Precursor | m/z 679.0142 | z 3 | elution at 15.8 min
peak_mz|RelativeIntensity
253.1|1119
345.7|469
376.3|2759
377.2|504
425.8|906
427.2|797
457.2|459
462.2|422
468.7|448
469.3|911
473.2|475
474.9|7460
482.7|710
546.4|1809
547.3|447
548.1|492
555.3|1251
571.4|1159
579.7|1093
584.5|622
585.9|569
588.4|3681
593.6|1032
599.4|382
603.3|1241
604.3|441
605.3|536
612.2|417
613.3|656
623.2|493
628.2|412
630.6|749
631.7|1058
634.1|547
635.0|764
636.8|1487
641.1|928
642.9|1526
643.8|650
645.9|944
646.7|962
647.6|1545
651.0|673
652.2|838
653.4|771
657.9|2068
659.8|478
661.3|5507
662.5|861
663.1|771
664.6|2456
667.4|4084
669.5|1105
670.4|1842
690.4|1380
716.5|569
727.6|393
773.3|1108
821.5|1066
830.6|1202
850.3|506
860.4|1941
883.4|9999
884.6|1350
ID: (+229.16)-AGVNSDSPNNC(+57.02)SGK(+42.01)K(+229.16) (almost certain, 99%)
Modifications: a TMT 6/10/11-plex tag on the N-terminus, carbamidomethylation on C11, acetylation on K14 and a TMT 6/10/11-plex tag on K15
Molecular formula: C77[13C]8H141N23[15N]2O30S
Monoisotopic mass: 2034.0206 Da
Precursor mass error: +0.1 ppm
Intensity explained: 26%
Peak identities: 588.4 is y8 2+ | 376.3 is y1 | 860.4 is b7 | 546.4 is y2 | 690.4 is y4 | 603.3 is y3 | 830.6 is b14 2+ or y13-H2O 2+ | 571.4 is b4 | 773.3 is b6 | 821.5 is b14-H2O 2+ | 631.7 is y9 2+ | 593.6 is b10 2+ | 425.8 is y5 2+ | 377.2 is y1 isotope | 457.2 is b3 | 547.3 is y2 isotope | 604.3 is y3 isotope

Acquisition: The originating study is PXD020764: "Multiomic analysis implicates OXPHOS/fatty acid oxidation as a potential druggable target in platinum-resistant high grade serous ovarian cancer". Material from Homo sapiens was analysed. Paired high grade serous ovarian cancer cell lines taken from three patients before and after acquiring platinum resistance were treated with carboplatin (8 and 24 hours) or vehicle, in biological triplicate, and profiled by multiomics to find pathways linked to resistance. These runs are the acetylome of the cell lines, multiplexed as six TMT-10plex groups, each with a pooled bridge channel. Recorded for this sample: material: cells; health: high grade serous ovarian cancer; extract: acetyl-lysine peptide enrichment (acetylome); multiplexed conditions: cell line pairs (platinum-sensitive and resistant), carboplatin 8 h, 24 h or vehicle, plus bridge channel. enzyme=trypsin. The measurements used Orbitrap Fusion as the mass spectrometer and CID for fragmentation. MS2 resolution: low (0.5 m/z tolerance).